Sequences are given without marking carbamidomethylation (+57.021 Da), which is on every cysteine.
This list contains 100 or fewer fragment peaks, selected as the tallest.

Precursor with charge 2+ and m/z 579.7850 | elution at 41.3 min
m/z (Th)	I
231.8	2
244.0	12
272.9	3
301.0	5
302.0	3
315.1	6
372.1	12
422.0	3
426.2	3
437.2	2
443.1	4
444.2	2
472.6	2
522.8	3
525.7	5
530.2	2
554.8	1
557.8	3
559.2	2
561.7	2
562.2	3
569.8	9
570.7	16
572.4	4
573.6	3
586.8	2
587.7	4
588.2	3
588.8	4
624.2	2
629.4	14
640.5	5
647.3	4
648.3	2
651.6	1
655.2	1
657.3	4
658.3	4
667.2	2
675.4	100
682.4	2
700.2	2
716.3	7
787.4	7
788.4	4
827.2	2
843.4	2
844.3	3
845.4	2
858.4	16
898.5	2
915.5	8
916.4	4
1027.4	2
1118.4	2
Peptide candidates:
1. NWAASGEAGAPK (98%)
Mods: none | Formula: C50H75N15O17 | Mass error: +7.7 ppm | Cleavages seen: 6 of 11 | Protein: Adenylate kinase (adk, S7TWF4) | Position in protein: 184-195
Annotation: y2 at 244.0; b2 at 301.0; b3 or y4 at 372.1; y11^2 at 522.8; b5 at 530.2; a6 at 559.2; prec-18^2 at 570.7; y6 at 572.4; y7 at 629.4; b9-17 at 827.2; b9 at 844.3; b9 13C at 845.4; y10 at 858.4; b10 at 915.5; b10 13C at 916.4

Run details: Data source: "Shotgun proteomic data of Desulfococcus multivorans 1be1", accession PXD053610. The sample was obtained from Desulfococcus multivorans DSM 2059. Proteogenomic study of how Desulfobacteraceae sulfate-reducing bacteria achieve nutritional versatility. Desulfococcus multivorans 1be1 was grown on many single substrates (17 conditions), and whole-cell soluble proteomes from three biological replicates per substrate were profiled by shotgun LC-MS/MS to find substrate-specific and constitutive proteins. Recorded for this sample: strain: 1be1 (DSM 2059); material: cells; extract: whole-cell lysate, tryptic digest (soluble proteins, shotgun). The digesting enzyme was trypsin. Recorded on Bruker Daltonics amaZon series. Low-resolution MS/MS; allow 0.5 m/z on fragment masses.